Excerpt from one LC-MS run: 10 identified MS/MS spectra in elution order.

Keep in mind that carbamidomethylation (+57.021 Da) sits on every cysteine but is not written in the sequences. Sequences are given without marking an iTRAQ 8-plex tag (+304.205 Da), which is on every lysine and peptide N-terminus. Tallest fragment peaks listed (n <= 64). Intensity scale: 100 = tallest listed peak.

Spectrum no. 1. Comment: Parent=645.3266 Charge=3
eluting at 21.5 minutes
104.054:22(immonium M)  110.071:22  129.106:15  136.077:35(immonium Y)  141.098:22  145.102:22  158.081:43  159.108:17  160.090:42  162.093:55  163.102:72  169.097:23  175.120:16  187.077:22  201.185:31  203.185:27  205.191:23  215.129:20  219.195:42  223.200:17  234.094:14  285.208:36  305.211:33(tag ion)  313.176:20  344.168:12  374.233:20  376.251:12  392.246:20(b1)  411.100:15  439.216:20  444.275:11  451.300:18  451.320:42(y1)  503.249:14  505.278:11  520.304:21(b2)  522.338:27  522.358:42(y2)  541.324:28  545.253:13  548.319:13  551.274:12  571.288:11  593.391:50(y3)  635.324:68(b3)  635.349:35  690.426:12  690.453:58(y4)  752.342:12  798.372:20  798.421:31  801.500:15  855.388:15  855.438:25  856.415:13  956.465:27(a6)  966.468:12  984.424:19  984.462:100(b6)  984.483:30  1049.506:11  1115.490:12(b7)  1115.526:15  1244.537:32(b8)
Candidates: {"SQDYGEMEPAAK": "99%"}

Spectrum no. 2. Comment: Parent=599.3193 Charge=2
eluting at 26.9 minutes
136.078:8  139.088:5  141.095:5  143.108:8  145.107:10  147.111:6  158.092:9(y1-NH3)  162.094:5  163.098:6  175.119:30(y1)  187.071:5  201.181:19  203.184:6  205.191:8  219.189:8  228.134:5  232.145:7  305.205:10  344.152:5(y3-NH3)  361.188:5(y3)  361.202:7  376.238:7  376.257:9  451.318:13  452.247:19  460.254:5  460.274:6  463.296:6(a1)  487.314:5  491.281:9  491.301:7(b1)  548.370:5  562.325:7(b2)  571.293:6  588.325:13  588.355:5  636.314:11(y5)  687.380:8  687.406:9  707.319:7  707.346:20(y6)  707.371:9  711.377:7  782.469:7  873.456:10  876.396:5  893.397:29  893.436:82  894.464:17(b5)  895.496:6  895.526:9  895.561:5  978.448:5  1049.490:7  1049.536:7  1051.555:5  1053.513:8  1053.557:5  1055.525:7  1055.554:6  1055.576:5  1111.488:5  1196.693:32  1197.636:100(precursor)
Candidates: {"WAFQGER": "95%"}

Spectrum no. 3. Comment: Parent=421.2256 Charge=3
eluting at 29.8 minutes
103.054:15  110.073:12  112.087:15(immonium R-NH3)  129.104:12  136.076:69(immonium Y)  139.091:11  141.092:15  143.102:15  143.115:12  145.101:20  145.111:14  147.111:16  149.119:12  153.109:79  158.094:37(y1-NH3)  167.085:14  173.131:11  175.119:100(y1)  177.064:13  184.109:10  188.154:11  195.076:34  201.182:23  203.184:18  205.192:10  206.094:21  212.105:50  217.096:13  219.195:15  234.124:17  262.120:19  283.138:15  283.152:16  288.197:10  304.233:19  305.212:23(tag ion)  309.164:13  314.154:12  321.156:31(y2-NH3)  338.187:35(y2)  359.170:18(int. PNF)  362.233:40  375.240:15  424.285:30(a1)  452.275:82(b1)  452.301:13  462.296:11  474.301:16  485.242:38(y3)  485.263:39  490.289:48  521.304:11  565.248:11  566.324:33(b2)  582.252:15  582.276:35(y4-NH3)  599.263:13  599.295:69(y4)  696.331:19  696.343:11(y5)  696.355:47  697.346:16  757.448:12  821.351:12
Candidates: {"FNPNFYR": "99%"}

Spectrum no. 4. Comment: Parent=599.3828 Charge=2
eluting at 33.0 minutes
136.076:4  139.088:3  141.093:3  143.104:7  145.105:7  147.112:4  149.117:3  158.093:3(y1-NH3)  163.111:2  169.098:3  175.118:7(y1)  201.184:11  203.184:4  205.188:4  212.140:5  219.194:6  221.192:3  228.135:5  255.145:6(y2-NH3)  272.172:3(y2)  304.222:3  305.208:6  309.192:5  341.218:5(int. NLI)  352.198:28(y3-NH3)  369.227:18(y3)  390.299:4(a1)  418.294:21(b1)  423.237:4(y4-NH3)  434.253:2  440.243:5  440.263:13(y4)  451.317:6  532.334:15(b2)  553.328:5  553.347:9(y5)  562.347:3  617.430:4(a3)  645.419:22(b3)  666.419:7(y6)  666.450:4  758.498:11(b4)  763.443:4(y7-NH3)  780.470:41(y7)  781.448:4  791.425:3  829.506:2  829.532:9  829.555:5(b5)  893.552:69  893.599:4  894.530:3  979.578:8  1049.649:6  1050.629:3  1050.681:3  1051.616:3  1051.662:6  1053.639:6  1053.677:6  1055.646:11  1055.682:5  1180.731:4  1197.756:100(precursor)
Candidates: {"INLIAPPR": "99%"}

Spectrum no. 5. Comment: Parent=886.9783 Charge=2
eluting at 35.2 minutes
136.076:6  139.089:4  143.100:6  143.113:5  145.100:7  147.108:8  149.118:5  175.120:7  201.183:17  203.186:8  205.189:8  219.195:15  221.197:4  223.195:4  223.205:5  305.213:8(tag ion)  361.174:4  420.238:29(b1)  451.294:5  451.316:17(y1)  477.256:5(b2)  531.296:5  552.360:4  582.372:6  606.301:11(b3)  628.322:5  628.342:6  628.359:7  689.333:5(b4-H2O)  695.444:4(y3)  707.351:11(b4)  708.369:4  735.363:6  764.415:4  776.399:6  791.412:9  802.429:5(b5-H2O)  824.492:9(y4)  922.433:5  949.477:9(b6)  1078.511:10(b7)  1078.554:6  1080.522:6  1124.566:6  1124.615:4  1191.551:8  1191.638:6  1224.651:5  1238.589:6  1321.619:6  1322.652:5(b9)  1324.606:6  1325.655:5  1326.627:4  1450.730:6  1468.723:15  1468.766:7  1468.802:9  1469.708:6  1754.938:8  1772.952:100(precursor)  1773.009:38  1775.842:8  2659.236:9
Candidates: {"DGETLEELMK": "99%"}

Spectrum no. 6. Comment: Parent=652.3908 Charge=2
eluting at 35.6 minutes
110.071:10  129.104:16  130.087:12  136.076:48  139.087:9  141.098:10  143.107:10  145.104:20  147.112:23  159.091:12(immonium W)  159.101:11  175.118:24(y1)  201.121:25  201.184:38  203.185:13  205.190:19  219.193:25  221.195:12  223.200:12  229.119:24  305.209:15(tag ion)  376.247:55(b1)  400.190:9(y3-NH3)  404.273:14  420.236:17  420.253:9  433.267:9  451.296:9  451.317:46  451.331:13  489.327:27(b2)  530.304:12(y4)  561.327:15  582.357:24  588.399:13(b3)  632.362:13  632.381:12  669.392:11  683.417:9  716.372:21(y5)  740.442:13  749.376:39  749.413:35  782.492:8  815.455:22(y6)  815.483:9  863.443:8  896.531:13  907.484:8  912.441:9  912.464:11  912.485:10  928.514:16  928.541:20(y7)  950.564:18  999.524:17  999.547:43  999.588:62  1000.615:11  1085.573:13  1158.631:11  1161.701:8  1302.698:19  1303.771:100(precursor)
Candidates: {"AIVWLQNR": "99%"}

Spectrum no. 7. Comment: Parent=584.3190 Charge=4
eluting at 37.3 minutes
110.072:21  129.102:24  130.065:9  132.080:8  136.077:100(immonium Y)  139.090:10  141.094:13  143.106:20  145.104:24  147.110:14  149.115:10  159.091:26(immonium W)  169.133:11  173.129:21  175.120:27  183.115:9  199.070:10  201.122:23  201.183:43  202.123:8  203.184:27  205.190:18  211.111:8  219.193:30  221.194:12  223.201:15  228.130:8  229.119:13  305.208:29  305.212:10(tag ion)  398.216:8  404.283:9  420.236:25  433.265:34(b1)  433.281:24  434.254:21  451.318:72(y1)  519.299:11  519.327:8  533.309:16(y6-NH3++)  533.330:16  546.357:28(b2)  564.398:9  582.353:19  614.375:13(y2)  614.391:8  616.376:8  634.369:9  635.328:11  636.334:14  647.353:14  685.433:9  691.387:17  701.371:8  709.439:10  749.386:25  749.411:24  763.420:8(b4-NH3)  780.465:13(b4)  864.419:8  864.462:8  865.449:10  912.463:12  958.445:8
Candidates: {"QLYAWNDGNQIIYK": "90%"}

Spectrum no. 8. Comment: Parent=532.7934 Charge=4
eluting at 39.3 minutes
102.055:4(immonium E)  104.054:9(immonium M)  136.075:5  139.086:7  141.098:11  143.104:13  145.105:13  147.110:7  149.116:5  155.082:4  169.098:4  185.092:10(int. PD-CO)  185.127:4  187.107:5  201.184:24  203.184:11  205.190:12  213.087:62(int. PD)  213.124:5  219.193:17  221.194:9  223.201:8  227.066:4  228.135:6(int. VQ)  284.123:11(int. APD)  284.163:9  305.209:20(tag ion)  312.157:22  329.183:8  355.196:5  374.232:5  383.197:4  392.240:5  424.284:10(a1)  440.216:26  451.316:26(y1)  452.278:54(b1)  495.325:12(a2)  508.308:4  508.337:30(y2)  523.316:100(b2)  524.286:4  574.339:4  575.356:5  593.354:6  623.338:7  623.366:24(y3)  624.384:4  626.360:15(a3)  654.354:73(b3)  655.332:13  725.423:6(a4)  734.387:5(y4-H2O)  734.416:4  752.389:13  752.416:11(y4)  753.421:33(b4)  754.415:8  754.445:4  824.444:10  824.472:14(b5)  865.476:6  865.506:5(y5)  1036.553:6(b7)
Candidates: {"FAMVAPDVQIEDGK": "99%"}

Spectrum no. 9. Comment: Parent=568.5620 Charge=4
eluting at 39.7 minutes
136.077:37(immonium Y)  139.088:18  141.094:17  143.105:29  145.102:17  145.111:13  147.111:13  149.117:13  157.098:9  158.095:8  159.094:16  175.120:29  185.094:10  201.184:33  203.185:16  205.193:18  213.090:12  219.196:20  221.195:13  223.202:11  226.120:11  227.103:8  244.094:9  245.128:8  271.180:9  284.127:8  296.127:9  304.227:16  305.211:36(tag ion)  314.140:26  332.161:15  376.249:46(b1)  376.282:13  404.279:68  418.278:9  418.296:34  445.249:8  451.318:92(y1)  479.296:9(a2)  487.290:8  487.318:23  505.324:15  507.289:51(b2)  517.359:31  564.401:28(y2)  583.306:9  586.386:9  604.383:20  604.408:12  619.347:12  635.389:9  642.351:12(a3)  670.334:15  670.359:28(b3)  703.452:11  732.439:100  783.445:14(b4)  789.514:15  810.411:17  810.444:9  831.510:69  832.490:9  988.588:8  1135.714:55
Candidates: {"AMYLPDTLSPADQLK": "90%"}

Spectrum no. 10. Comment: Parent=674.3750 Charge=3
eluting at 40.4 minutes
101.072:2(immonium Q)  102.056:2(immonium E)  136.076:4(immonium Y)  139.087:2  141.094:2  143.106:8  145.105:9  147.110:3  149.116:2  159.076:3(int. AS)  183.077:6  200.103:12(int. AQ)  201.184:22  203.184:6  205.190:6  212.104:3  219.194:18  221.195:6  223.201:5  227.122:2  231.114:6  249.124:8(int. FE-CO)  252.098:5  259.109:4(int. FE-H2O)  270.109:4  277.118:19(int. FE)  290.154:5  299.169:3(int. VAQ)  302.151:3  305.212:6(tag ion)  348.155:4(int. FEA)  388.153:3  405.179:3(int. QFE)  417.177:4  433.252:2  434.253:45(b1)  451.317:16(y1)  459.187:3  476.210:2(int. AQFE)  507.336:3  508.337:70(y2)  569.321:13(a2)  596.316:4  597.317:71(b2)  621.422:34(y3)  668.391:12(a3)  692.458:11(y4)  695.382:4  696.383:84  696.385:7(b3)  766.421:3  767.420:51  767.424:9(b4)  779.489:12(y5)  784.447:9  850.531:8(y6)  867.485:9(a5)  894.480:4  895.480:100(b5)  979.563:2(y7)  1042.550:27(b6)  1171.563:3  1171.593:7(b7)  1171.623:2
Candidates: {"EYVAQFEASALGK": "99%"}

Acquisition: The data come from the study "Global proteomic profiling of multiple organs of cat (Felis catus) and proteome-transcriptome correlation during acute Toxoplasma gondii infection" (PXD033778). Species: Felis catus. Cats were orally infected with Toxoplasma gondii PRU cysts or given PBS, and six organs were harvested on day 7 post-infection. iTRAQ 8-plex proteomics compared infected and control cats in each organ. The sample: time: 7 days post-infection. Enzymatic digestion was performed using trypsin. The spectra were recorded on TripleTOF 5600.